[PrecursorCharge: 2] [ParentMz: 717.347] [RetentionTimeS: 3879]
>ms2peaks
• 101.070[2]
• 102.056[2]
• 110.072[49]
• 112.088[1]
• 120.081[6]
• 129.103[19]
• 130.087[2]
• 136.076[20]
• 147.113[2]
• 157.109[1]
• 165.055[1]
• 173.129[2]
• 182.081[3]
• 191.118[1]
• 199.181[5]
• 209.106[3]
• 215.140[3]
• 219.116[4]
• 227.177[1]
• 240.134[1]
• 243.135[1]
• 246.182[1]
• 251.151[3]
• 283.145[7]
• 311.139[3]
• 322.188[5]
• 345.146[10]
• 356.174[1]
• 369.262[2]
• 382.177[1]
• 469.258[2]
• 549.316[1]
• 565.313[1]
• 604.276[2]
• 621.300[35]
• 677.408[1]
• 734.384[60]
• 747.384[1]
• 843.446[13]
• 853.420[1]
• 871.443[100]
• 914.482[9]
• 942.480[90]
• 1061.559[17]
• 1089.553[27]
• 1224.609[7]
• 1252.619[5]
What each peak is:
110.072 → imm(H)
112.088 → imm(R-NH3)
120.081 → imm(F)
136.076 → imm(Y)
182.081 → y1
251.151 → int. LH
283.145 → int. FY-CO
311.139 → int. FY
322.188 → int. LHA
345.146 → y2
356.174 → int. HAF
382.177 → int. AFY
469.258 → int. LHAF
604.276 → b5-NH3
621.300 → b5
734.384 → b6
843.446 → a7
871.443 → b7
914.482 → a8
942.480 → b8
1061.559 → a9
1089.553 → b9
1224.609 → a10
1252.619 → b10
Matches:
#1 RVYSDLHAFYY 99%
Chemical formula: C69H92N16O18; Calculated mass: 1432.6776 Da; Bonds covered: 6 of 10; Protein: Glycoprotein endo-alpha-1,2-mannosidase-like protein (MANEAL, Q5VSG8); Precursor neutral mass: 1432.679 Da; Residues whose order the peaks leave open: R1-D5

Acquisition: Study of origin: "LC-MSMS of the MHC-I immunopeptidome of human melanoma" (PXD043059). The biological material was derived from Homo sapiens. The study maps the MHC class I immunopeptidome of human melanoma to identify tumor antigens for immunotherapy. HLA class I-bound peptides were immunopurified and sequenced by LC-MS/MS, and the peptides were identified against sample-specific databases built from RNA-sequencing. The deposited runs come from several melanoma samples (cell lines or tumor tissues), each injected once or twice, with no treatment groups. Recorded for this sample: extract: MHC class I immunoprecipitated peptides. Protease digestion: not performed. Instrument used: orbitrap.